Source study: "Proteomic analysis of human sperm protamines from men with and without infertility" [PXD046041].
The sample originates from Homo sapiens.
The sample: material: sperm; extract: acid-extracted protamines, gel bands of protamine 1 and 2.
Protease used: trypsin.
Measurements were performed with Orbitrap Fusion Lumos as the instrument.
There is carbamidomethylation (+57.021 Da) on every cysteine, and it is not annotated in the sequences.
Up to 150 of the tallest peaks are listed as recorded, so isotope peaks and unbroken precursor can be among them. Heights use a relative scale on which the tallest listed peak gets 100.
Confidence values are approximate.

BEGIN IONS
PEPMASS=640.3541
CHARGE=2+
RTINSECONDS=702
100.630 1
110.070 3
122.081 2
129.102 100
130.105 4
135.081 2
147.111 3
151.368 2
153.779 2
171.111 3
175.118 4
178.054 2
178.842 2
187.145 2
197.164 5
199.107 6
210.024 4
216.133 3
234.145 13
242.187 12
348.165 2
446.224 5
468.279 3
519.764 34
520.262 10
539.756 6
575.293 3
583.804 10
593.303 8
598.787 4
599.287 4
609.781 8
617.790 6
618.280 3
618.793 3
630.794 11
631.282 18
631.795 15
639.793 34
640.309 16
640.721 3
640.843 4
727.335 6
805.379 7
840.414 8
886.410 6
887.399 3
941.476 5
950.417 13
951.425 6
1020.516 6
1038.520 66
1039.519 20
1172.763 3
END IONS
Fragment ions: 147.111 is y1 +K, 234.145 is y2 +S, 446.224 is y4 +PD, 727.335 is y7 +SGH, 840.414 is y8 +I, 941.476 is y9 +T, 1038.520 is y10 +P, 519.764 is y10++, 583.804 is y11++ +K, 242.187 is b2 +IK, 129.102 is y1-H2O, 216.133 is y2-H2O, 1020.516 is y10-H2O, 575.293 is y11-NH3++, 171.111 is int. PT-CO, 199.107 is int. PT, 593.303 is int. PTISGH, 110.070 is immonium H, 130.105 is y1-H2O M+1, 520.262 is y10++ M+1, 1039.519 is y10 M+1
Candidates, best first: {"IKPTISGHPDSK": "confident"}
Mods: none | Formula: C56H94N16O18 | Theoretical neutral mass: 1278.6932 Da | Cleavages seen: 8 of 11 | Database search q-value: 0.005 | From protein: Sperm acrosome developmental regulator (SPACDR, Q8IZ16) | Position in protein: 29-40 | Precursor neutral mass: 1278.694 Da | Order not shown by the fragments: S6-H8, P9-D10